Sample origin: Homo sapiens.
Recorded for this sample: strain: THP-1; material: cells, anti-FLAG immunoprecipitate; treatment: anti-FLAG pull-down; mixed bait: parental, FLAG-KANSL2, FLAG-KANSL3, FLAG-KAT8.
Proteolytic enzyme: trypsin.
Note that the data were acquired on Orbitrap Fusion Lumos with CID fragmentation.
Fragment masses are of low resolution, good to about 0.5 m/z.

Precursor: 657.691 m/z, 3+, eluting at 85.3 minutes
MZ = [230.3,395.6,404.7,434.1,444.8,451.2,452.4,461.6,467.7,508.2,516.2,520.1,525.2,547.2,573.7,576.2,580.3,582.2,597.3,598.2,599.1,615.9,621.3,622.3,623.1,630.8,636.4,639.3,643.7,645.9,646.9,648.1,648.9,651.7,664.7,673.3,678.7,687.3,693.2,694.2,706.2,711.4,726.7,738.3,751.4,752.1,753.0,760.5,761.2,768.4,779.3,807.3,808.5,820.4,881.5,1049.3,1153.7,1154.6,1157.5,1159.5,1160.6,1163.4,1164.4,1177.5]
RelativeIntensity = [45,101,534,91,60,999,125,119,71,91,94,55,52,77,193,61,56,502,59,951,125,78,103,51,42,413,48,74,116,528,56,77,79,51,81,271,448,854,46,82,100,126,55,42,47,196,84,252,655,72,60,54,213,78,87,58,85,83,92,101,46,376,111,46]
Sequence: (tmtpro)-SQWNNDNPLFK(tmtpro) [almost certain, 99%]
Modifications: a TMTpro tag on the N-terminus and a TMTpro tag on K11
Calculated mass: 1970.0507 Da
Explained intensity: 62%
Species: Homo sapiens
Precursor neutral mass: 1970.051 Da
Order taken from the database: S1-Q2
Marked peaks:
| m/z | ion |
|---|---|
| 404.7 | y4²⁺ |
| 434.1 | y1-NH3 |
| 451.2 | y1 |
| 461.6 | y5²⁺ |
| 467.7 | b5²⁺ |
| 516.2 | b6-H2O²⁺ |
| 520.1 | b2 |
| 525.2 | b6²⁺ |
| 573.7 | b7-H2O²⁺ or b7-NH3²⁺ |
| 576.2 | y7²⁺ |
| 580.3 | y2-H2O |
| 582.2 | b7²⁺ |
| 598.2 | y2 |
| 599.1 | y2 isotope |
| 630.8 | b8²⁺ |
| 687.3 | b9²⁺ |
| 706.2 | b3 |
| 711.4 | y3 |
| 761.2 | b10²⁺ |
| 808.5 | y4 |
| 820.4 | b4 |
| 1049.3 | b6 |
| 1163.4 | b7 |
| 1164.4 | b7 isotope |